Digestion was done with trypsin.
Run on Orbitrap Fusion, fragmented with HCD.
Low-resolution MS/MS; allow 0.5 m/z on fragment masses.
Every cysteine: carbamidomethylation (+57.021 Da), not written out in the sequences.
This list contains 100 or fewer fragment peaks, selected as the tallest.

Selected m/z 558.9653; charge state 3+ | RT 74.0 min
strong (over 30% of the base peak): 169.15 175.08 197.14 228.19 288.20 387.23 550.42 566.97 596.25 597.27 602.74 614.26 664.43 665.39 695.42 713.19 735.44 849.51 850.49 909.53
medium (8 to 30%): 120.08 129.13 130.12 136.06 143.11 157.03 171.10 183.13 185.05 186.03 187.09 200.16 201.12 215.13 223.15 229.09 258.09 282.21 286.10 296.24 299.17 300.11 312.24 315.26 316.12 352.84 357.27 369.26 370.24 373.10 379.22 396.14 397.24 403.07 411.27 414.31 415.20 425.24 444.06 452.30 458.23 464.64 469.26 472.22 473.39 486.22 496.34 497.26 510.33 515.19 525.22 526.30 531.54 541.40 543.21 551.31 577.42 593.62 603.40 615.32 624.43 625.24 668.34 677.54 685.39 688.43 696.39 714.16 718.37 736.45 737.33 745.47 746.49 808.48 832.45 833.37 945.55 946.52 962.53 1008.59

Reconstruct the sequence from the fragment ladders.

With a charge of 3+, the precursor at m/z 558.9653 amounts to 1673.874 Da as a neutral molecule.

y series from the C-terminal end, starting value H2O + H+ (19.018):
y1 175.08: +156.06 = R
y2 288.20: +113.12 = L/I
y3 387.23: +99.03 = V
y4 550.42: +163.19 = Y
y5 664.43: +114.01 = N
y6 735.44: +71.01 = A
y7 849.51: +114.07 = N
y8 962.53: +113.02 = L/I
From the final y ion to the full peptide (MH+): 712.35 = an open gap

b series, read from the N-terminus, starting from a proton (1.007):
b2 228.19: +227.18 = a gap that could be A + R, or K/Q + V, or L/I + N
b3 299.17: +70.98 = A
b5 543.21: +244.04 = a gap that could be D + E, or F + P, or L/I + M, or M(+15.99) + P
b6 614.26: +71.05 = A
b7 713.19: +98.93 = V

Combined: [227.18]A[244.04]AVLNANYVLR. These steps give only the mass of each gap. L stands for leucine or isoleucine, which have the same mass.

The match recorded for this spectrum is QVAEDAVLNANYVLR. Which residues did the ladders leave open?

- QV: calculated 227.127, observed 227.18
- ED: calculated 244.070, observed 244.04
The peptide's calculated mass is 1673.874 Da.

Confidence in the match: confident
Marked peaks:
imm(Y)	136.06
y(1)	175.08
a(2)	200.16
b(2)	228.19
y(2)	288.20
b(3)	299.17
b(7)++	357.27
y(3)-H2O	369.26
y(3)	387.23
y(7)++	425.24
b(5)-H2O	525.22
y(9)++	531.54
b(5)	543.21
y(4)	550.42
y(4) iso1	551.31
y(10)++	566.97
b(6)-H2O	596.25
b(6)	614.26
b(6) iso1	615.32
y(11)++	624.43
y(5)	664.43
y(5) iso1	665.39
b(7)	713.19
b(7) iso1	714.16
y(6)-NH3	718.37
y(6)	735.44
y(6) iso1	736.45
y(7)	849.51
y(7) iso1	850.49
y(8)	962.53